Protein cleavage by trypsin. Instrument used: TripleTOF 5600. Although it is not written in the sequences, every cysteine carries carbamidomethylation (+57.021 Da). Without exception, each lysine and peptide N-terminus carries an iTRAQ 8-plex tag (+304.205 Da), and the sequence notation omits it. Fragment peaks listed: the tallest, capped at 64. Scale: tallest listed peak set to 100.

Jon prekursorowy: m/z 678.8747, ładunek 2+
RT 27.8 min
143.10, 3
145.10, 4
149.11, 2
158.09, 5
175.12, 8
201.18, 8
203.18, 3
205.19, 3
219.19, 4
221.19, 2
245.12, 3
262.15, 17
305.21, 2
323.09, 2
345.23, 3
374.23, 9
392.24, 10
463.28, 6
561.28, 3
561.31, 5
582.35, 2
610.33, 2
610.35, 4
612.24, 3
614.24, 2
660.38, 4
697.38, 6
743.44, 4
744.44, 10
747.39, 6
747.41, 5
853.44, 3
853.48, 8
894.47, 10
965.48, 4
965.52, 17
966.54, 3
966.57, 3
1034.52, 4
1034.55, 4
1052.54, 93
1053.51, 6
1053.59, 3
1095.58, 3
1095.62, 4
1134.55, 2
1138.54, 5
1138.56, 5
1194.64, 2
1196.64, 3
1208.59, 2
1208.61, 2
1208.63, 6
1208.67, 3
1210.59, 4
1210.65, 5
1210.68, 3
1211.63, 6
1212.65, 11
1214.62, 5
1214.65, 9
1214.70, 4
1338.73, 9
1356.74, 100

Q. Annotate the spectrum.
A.
* 175.12 = y1
* 262.15 = y2
* 561.31 = y5
* 660.38 = y6
* 747.39 = y7
* 894.47 = y8
* 965.52 = y9
* 392.24 = b1
* 463.28 = b2
* 610.35 = b3
* 697.38 = b4
* 853.48 = b6
* 966.57 = b7
* 1095.58 = b8
* 158.09 = y1-NH3
* 245.12 = y2-NH3
* 582.35 = a3
* 1356.74 = precursor
* 305.21 = intact tag

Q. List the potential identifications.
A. SAFSVGLESR
Conf.: secure, 99%

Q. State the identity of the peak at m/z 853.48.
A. m/z 853.48, ion b6, the first 6 residues (SAFSVG), charge 1+.